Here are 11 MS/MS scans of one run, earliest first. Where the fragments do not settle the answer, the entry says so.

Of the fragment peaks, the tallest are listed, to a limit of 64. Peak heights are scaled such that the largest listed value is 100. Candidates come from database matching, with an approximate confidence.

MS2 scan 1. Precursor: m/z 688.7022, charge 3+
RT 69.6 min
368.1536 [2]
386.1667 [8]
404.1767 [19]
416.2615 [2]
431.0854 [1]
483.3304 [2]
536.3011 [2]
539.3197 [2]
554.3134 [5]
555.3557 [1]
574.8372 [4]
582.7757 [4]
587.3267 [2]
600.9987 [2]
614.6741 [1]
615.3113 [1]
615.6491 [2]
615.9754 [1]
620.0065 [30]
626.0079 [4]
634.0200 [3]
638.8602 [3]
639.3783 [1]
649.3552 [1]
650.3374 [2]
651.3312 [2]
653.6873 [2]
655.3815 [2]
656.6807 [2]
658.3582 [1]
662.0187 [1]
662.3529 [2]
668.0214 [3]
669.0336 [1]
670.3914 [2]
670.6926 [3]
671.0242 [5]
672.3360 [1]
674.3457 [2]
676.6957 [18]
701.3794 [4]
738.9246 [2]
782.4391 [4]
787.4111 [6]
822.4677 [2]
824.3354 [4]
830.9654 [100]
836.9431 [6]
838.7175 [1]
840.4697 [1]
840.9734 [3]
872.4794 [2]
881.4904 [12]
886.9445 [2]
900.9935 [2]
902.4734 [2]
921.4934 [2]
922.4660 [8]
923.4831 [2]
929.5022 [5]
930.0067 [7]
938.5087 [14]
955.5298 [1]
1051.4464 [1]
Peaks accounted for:
386.1667 → b4-18
404.1767 → b4
539.3197 → y9(2+)
574.8372 → y10(2+)
626.0079 → y17(3+)
638.8602 → y11(2+)
738.9246 → y13(2+)
782.4391 → y14(2+)
830.9654 → y15(2+)
872.4794 → y16-18(2+)
881.4904 → y16(2+)
929.5022 → y17-18(2+)
930.0067 → y17-17(2+)
938.5087 → y17(2+)
Peptide: STNTPSSLQAPHIQ(deam)EIVIK
Estimated probability: 0.75
Not ruled out: something unlisted [0.25]

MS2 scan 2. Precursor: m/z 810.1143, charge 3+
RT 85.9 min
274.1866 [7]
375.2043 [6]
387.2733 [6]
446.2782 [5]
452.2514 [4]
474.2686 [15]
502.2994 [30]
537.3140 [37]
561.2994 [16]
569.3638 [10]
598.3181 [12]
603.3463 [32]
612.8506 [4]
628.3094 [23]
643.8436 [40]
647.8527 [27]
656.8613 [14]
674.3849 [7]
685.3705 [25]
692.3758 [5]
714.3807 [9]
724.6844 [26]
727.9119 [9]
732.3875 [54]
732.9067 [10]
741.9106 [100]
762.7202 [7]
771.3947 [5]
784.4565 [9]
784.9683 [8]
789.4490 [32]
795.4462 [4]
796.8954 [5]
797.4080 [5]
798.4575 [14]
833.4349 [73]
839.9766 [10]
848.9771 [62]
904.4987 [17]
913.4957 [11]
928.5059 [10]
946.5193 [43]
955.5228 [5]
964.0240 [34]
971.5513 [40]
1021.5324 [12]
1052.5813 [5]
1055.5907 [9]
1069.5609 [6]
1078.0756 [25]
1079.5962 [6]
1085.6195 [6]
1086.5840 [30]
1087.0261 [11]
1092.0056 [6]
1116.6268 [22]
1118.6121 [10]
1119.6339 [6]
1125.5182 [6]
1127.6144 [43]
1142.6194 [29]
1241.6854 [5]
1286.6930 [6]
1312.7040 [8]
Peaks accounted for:
274.1866 → y2
387.2733 → y3
502.2994 → y4
569.3638 → b6
598.3181 → b12-18(2+)
603.3463 → y5
647.8527 → b13-18(2+)
656.8613 → b13(2+)
685.3705 → b14(2+)
714.3807 → y6-18
732.3875 → y6
732.9067 → b15-18(2+)
741.9106 → b15(2+)
789.4490 → b16-18(2+)
798.4575 → b16(2+)
833.4349 → y7
839.9766 → b17-18(2+)
848.9771 → b17(2+)
904.4987 → b18-18(2+)
913.4957 → b18(2+)
928.5059 → y8-18
946.5193 → y8
964.0240 → b19(2+)
1021.5324 → b20(2+)
1069.5609 → b21-17(2+)
1078.0756 → b21(2+)
1116.6268 → y10
1118.6121 → b22-18(2+)
1127.6144 → b22(2+)
1312.7040 → b13
Peptide: VGSLLVNQ(deam)GDKTVGIITETDIVR
Estimated probability: 0.60
Not ruled out: VGSLLVN(deam)QGDKTVGIITETDIVR [0.35]
Positional isomers that this scan does not fully resolve.

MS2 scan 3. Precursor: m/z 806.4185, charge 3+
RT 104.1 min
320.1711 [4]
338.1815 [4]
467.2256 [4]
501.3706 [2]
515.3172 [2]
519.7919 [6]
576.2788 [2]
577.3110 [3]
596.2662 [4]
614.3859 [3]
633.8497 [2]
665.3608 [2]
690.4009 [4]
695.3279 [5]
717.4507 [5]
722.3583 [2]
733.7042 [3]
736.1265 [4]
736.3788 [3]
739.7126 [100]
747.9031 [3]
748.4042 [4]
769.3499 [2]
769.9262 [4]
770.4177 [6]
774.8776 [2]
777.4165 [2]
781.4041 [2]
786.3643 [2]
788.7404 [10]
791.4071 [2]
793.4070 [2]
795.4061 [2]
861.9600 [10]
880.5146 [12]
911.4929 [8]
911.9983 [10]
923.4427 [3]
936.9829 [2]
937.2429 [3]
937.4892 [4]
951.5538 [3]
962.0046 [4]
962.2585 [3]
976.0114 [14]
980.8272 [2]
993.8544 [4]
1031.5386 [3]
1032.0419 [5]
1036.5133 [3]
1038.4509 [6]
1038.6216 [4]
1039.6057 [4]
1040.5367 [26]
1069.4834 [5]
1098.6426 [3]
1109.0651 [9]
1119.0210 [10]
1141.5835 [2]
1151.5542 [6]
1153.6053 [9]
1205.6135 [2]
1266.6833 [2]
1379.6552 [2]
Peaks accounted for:
320.1711 → b3-18
338.1815 → b3
467.2256 → b4
501.3706 → y4
519.7919 → y9(2+)
576.2788 → b10(2+)
577.3110 → y10(2+)
596.2662 → b5
633.8497 → y11(2+)
690.4009 → y12(2+)
695.3279 → b6
717.4507 → y6
739.7126 → y19(3+)
747.9031 → y13(2+)
748.4042 → y13(2+) 13C
791.4071 → b7-17
861.9600 → y15(2+)
880.5146 → y7
911.4929 → y16(2+)
911.9983 → y16(2+) 13C
923.4427 → b8
951.5538 → y8
976.0114 → y17(2+)
1031.5386 → y18-18(2+)
1032.0419 → y18-17(2+)
1040.5367 → y18(2+)
1109.0651 → y19(2+)
1151.5542 → b10
1153.6053 → y10
1266.6833 → y11
1379.6552 → b12
Peptide: SIHQ(deam)EVLDDLLDSAYSEIIKK
Estimated probability: 0.99
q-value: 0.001

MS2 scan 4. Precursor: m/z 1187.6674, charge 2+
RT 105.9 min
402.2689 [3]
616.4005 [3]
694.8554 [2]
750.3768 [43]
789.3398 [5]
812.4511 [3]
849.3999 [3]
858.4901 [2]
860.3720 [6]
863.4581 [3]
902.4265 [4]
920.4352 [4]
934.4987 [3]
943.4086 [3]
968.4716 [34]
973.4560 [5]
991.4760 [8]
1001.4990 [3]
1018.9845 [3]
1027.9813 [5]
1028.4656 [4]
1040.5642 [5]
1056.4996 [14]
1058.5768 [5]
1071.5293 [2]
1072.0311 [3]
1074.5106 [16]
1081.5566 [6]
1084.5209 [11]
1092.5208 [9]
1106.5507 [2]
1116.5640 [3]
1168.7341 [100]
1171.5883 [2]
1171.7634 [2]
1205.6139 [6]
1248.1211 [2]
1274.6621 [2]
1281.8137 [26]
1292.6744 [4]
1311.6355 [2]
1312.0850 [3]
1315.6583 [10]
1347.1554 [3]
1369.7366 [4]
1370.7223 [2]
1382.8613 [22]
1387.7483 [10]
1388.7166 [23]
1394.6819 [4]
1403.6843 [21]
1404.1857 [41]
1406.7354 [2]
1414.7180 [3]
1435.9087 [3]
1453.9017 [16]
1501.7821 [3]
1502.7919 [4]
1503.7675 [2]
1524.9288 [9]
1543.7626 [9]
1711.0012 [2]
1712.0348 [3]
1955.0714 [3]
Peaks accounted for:
402.2689 → y4
616.4005 → y6
849.3999 → b8
902.4265 → b9-18
920.4352 → b9
973.4560 → b10-18
991.4760 → b10
1074.5106 → b11-18
1092.5208 → b11
1168.7341 → y11
1205.6139 → b12
1281.8137 → y12
1382.8613 → y13
1403.6843 → b14
1435.9087 → y14-18
1453.9017 → y14
1524.9288 → y15
1711.0012 → y17
Peptide: ISVEFSGEAATLPTQIITIAALK as its M+1 isotope
Estimated probability: 0.90
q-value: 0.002

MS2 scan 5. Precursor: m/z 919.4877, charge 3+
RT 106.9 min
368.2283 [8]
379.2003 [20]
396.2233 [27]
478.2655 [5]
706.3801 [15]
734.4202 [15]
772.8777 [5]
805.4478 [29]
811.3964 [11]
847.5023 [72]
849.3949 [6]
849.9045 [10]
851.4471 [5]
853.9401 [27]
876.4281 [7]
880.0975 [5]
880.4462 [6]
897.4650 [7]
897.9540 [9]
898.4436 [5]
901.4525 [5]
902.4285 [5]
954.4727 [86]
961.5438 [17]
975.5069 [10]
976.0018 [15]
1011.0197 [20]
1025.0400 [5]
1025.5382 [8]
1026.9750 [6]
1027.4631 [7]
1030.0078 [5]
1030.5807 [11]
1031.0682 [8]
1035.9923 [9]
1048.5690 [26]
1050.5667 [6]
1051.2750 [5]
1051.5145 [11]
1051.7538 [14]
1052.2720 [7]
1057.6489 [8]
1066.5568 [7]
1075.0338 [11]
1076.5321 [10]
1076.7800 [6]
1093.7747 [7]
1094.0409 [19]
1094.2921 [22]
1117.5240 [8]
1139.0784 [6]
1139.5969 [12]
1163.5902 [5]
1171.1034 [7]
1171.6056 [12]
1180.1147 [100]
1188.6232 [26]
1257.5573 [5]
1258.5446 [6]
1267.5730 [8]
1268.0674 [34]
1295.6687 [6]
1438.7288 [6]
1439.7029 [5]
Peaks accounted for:
368.2283 → a4
379.2003 → y3
396.2233 → b4
478.2655 → y4
706.3801 → y6
734.4202 → b7
805.4478 → y7
847.5023 → b8
849.3949 → y16(2+)
954.4727 → y18(2+)
961.5438 → y9
1011.0197 → y19(2+)
1048.5690 → y10
1057.6489 → b10
1075.0338 → y20(2+)
1171.1034 → y22-18(2+)
1171.6056 → y22-17(2+)
1180.1147 → y22(2+)
Peptide: ANPIPIQIPIGSEDNFSGVVDLVTMK as its M+2 isotope
Estimated probability: 0.90
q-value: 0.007

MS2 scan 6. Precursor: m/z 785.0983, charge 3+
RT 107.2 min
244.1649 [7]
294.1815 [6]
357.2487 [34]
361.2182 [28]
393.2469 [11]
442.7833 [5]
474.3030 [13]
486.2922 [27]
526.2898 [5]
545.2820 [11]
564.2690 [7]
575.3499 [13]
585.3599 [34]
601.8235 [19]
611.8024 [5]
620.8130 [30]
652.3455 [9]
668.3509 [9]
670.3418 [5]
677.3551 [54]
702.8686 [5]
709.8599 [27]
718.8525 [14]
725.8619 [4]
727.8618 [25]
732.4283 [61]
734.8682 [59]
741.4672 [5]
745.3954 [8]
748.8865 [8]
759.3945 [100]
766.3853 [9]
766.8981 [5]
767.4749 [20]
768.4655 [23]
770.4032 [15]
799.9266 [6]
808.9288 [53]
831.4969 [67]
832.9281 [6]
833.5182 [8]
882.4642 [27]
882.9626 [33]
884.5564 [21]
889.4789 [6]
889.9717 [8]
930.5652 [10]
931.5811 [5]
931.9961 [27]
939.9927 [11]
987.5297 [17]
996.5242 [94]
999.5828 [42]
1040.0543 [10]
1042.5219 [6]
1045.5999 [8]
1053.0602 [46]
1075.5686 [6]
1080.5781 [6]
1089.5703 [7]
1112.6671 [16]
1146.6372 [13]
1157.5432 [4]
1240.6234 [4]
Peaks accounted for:
361.2182 → y3
393.2469 → y7(2+)
442.7833 → y8(2+)
474.3030 → y4
526.2898 → internal PLSLD
564.2690 → b10(2+)
575.3499 → y5
611.8024 → b11-18(2+)
620.8130 → b11(2+)
668.3509 → b12-18(2+)
677.3551 → b12(2+)
725.8619 → b13-18(2+)
734.8682 → b13(2+)
767.4749 → y7-18
768.4655 → y7-17
832.9281 → b15(2+)
884.5564 → y8
889.4789 → b16(2+)
939.9927 → b17(2+)
987.5297 → b18-18(2+)
999.5828 → y9
1040.0543 → b19(2+)
1080.5781 → b20-18(2+)
1112.6671 → y10
1240.6234 → b11
Peptide: THEAPLSLDYLLDVPLTISVR as its M+1 isotope
Estimated probability: 0.99
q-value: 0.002

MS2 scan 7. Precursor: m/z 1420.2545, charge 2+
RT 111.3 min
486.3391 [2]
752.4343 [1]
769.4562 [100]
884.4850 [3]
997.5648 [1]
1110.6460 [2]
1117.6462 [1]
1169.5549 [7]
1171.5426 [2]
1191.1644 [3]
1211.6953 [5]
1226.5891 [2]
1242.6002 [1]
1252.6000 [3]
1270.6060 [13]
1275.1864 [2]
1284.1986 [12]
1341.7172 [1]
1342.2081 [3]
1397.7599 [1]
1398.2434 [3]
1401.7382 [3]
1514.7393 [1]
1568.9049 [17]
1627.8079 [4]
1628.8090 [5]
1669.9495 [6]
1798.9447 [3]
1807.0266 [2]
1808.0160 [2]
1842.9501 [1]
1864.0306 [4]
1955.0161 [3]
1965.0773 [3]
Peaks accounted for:
486.3391 → y4
752.4343 → y7-17
769.4562 → y7
884.4850 → y8
997.5648 → y9
1110.6460 → y10
1169.5549 → b12
1191.1644 → y22(2+)
1211.6953 → y11
1252.6000 → b13-18
1270.6060 → b13
1275.1864 → y24-18(2+)
1284.1986 → y24(2+)
1341.7172 → y25(2+)
1342.2081 → y25(2+) 13C
1514.7393 → b15
1568.9049 → y14
1627.8079 → b16
1628.8090 → b16 13C
1669.9495 → y15
1807.0266 → y16
1808.0160 → y16 13C
1864.0306 → y17
1955.0161 → b19
1965.0773 → y18
Peptide: GVDGEFGVLTGHTPFITLLDPGELVVR as its M+1 isotope
Estimated probability: 0.99
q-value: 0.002

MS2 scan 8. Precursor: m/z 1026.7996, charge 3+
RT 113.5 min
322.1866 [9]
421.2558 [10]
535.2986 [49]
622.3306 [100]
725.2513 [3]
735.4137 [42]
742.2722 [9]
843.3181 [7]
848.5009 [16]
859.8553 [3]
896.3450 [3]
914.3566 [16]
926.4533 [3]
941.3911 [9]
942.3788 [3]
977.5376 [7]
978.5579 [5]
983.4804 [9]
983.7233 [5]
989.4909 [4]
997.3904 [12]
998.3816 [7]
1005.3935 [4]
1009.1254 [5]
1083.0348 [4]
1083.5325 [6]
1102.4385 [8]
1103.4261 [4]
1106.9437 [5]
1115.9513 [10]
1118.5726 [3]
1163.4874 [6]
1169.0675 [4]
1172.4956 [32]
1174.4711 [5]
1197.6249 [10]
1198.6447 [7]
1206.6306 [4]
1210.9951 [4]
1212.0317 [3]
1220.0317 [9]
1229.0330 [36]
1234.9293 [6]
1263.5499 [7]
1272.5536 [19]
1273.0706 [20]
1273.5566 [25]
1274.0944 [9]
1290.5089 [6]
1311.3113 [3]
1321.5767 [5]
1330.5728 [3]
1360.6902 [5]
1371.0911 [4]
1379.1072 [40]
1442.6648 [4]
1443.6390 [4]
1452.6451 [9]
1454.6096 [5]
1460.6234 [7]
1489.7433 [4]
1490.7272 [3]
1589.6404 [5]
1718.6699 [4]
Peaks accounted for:
322.1866 → y2
421.2558 → y3
535.2986 → y4
622.3306 → y5
725.2513 → b6-17
735.4137 → y6
742.2722 → b6
843.3181 → b7
848.5009 → y7
896.3450 → b8-18
914.3566 → b8
977.5376 → y8
997.3904 → b9-18
998.3816 → b9-17
1083.0348 → y19(2+)
1083.5325 → y19(2+) 13C
1102.4385 → b10
1169.0675 → y21(2+)
1197.6249 → y10
1290.5089 → b12
1360.6902 → y11
1460.6234 → b14
1489.7433 → y12
Peptide: QM(ox)STN(deam)YTATSSTGLQ(deam)EYYGEILSNVFR
Estimated probability: 0.75
Not ruled out: Q(deam)M(ox)STNYTATSSTGLQ(deam)EYYGEILSNVFR [0.20]
Positional isomers that this scan does not fully resolve.

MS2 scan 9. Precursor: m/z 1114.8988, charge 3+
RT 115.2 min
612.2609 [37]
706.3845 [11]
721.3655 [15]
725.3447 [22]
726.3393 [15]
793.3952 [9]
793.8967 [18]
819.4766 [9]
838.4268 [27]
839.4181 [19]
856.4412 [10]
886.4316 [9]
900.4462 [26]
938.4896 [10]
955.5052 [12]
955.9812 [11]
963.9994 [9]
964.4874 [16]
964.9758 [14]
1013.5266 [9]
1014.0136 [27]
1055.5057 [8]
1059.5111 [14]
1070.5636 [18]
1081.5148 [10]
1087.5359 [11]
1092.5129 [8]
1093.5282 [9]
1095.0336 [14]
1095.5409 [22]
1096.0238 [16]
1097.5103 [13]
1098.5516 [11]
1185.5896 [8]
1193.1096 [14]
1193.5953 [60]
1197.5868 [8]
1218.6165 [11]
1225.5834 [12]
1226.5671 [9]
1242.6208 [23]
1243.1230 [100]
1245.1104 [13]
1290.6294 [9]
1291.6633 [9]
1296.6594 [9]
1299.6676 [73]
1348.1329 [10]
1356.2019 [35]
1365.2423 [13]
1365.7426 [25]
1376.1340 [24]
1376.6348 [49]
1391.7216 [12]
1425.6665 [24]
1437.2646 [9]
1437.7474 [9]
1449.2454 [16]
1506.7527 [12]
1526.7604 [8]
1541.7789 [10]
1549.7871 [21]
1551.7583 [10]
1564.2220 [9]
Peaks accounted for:
612.2609 → b6-18
706.3845 → y6
725.3447 → b7-18
726.3393 → b7-17
793.3952 → y14(2+)
793.8967 → y14(2+) 13C
819.4766 → y7
838.4268 → b8-18
839.4181 → b8-17
856.4412 → b8
900.4462 → y16(2+)
938.4896 → b9-17
955.5052 → b9
955.9812 → y17-17(2+)
964.4874 → y17(2+)
1014.0136 → y18(2+)
1070.5636 → y19(2+)
1193.5953 → y21(2+)
1243.1230 → y22(2+)
1296.6594 → b12-18
1299.6676 → y23(2+)
1356.2019 → y24(2+)
1391.7216 → y25(2+)
1526.7604 → b28-17(2+)
1541.7789 → b14
1549.7871 → y28(2+)
Peptide: ELSDNALIVDMIVQN(deam)VGQDHLTDISFTVPR as its M+2 isotope
Estimated probability: 0.70
Not ruled out: ELSDNALIVDMIVQNVGQ(deam)DHLTDISFTVPR as its M+2 isotope [0.15]

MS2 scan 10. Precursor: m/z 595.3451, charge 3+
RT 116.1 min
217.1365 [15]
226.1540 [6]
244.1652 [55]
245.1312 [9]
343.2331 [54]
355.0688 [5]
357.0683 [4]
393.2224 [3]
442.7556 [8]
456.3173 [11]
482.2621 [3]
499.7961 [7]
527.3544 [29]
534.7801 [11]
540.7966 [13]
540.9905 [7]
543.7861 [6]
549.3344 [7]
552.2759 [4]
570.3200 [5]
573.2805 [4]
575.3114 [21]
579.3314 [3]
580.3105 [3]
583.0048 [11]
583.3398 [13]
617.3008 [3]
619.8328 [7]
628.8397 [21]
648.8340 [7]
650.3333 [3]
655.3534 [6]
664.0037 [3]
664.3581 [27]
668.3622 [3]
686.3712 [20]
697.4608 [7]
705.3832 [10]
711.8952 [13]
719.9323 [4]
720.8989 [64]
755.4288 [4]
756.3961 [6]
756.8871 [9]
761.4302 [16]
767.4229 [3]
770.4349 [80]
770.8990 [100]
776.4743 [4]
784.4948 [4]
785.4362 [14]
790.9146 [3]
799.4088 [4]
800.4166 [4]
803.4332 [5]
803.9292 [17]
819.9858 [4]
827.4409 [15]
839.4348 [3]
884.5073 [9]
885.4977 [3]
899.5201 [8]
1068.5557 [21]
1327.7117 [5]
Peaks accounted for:
226.1540 → y2-18
244.1652 → y2
343.2331 → y3
456.3173 → y4
499.7961 → y10(2+)
527.3544 → y5
549.3344 → y11(2+)
573.2805 → b6
668.3622 → b7-18
686.3712 → b7
697.4608 → y7
719.9323 → y14(2+)
767.4229 → b8-18
776.4743 → y15(2+)
784.4948 → y8
785.4362 → b8
819.9858 → y16(2+)
884.5073 → b9
899.5201 → y9
1068.5557 → b11-18
1327.7117 → b14
Peptide: SGSLDLIVVDSVAALVPK as its M+1 isotope
Estimated probability: 0.99
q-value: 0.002

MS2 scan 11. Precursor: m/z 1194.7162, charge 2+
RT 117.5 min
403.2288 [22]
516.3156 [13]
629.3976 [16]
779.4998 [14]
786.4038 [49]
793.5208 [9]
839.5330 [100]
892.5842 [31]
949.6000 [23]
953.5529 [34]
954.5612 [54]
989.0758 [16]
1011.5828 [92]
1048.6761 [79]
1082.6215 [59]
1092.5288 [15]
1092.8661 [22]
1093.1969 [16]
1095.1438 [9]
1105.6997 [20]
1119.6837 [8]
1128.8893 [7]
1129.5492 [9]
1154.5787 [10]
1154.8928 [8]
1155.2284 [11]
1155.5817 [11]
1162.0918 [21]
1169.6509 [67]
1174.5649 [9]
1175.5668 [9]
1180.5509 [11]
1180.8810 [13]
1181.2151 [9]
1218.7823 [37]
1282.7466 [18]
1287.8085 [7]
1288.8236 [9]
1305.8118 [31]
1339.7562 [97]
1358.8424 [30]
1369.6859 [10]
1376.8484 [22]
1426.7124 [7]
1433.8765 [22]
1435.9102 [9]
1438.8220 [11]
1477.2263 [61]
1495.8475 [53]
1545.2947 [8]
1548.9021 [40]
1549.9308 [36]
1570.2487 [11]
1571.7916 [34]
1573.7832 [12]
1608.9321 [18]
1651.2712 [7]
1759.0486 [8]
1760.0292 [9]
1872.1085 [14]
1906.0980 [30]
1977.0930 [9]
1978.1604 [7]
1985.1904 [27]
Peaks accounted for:
403.2288 → y3
516.3156 → y4
629.3976 → y5
779.4998 → b8
839.5330 → y7
892.5842 → b9
949.6000 → b10
953.5529 → y19(2+)
954.5612 → y8
989.0758 → y20(2+)
1011.5828 → y9
1048.6761 → b11
1082.6215 → y10
1095.1438 → y22(2+)
1105.6997 → b12
1169.6509 → y11
1218.7823 → b13
1282.7466 → y12
1287.8085 → b14-18
1305.8118 → b14
1339.7562 → y13
1358.8424 → b15-18
1376.8484 → b15
1433.8765 → b16
1438.8220 → y14
1495.8475 → y15
1548.9021 → b17
1608.9321 → y16
1759.0486 → b19
1872.1085 → b20
1906.0980 → y19
1985.1904 → b21
Peptide: VVLVAPSLLGVGLSAGDPLLIDLR as its M+1 isotope
Estimated probability: 0.99
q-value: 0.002

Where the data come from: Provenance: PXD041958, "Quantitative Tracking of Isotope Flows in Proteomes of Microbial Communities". Conditions of this sample: organism: acid mine drainage microbial community; material: biofilm; time: time point 0; setting: laboratory bioreactor, 40 °C, aerobic. Proteins were proteolysed with trypsin. Recorded with CID fragmentation (instrument: LTQ Orbitrap Velos).